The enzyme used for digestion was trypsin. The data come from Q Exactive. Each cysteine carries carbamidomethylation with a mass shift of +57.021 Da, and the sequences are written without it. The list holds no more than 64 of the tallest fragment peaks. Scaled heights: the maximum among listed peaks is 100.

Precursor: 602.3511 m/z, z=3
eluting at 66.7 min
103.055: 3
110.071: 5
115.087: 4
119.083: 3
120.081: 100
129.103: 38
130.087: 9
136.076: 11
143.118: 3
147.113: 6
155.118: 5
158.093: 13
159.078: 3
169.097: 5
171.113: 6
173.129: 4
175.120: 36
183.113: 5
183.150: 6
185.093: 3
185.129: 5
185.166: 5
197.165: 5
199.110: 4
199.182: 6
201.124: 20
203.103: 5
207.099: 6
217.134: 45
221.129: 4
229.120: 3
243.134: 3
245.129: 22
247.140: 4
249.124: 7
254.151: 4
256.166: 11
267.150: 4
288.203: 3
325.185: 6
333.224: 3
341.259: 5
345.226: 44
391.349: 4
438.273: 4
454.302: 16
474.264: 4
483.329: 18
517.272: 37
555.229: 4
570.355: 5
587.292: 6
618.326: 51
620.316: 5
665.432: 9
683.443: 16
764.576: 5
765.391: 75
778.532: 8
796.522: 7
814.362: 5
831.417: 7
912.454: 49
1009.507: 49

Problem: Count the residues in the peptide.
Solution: 17 residues long.

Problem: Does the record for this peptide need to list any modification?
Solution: The answer is no.

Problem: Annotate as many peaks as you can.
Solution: immonium F at 120.08, y7 at 765.39, y6 at 618.33, y9 at 1009.51, y8 at 912.45, internal PF-CO at 217.13, y3 at 345.23, y5 at 517.27, y1 at 175.12, internal PF at 245.13, internal IS at 201.12, b5 at 483.33, b7 at 683.44, y1-NH3 at 158.09, internal IAA at 256.17, b7-H2O at 665.43, b8-H2O at 778.53, b8 at 796.52, internal FT at 249.12, internal AV at 171.11, b3 at 341.26, internal IS-H2O at 183.11, internal IA at 185.13, internal FT-CO at 221.13, internal IS-CO at 173.13, internal TG at 159.08, b7-H2O++ at 333.22, internal AV-CO at 143.12

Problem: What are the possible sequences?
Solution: KVIAAISLPFFTGDAVR
P(correct): 0.99

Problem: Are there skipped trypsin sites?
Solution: 1, on the C-terminal side of K1.

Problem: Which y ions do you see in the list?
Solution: y1, y3, y5, y6, y7, y8 and y9.

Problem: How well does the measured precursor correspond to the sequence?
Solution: Calculated m/z: 602.3488; error: +3.7 ppm.